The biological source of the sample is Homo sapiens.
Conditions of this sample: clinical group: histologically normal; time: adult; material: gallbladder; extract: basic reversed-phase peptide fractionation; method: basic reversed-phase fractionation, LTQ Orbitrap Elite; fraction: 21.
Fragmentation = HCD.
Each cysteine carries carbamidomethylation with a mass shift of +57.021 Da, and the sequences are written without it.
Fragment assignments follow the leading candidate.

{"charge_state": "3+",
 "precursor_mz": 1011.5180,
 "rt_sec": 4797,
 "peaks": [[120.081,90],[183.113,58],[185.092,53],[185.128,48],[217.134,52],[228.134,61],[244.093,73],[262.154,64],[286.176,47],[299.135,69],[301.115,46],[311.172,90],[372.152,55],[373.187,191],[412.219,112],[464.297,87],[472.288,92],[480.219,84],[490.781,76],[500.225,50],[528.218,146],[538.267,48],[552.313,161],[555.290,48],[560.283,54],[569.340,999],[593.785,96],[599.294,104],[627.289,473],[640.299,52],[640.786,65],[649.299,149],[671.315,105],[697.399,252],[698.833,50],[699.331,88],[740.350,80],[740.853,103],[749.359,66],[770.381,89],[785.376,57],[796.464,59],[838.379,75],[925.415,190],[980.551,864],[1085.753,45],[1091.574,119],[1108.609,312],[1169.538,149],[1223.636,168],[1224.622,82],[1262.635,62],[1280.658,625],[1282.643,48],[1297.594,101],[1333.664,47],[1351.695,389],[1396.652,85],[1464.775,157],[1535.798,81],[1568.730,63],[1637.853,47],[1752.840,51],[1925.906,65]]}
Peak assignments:
262.154: y_2
472.288: y_4
569.340: y_5
697.399: y_6
796.464: y_7
980.551: y_9
490.781: y_9++
1108.609: y_10
1223.636: y_11
1280.658: y_12
1351.695: y_13
1464.775: y_14
1535.798: y_15
528.218: b_5
627.289: b_6
838.379: b_8
925.415: b_9
1169.538: b_11
1297.594: b_12
649.299: b_12++
1396.652: b_13
698.833: b_13++
749.359: b_14++
1568.730: b_15
228.134: y_4-NH3++
552.313: y_5-NH3
1091.574: y_10-NH3
1262.635: y_12-H2O
640.299: b_12-H2O++
640.786: b_12-NH3++
740.350: b_14-H2O++
740.853: b_14-NH3++
500.225: a_5
599.294: a_6
185.092: internal SP
185.128: internal AL
244.093: internal DQ
286.176: internal TAL
299.135: internal PNS
301.115: internal GDQ
311.172: internal VPN
372.152: internal AGDQ
373.187: internal PFQ
412.219: internal QPSV
464.297: internal PPLR
671.315: internal PNSPFQ
120.081: imm. F
Hits:
1. FGGEHVPNSPFQVTALAGDQPSVQPPLRS - near certain
Elemental formula: C135H206N38O42; Calculated monoisotopic mass: 3031.5152 Da; Precursor error: +5.6 ppm; Share of listed intensity explained: 88%; Cleavages seen: 19 of 28; Measured neutral mass: 3031.532 Da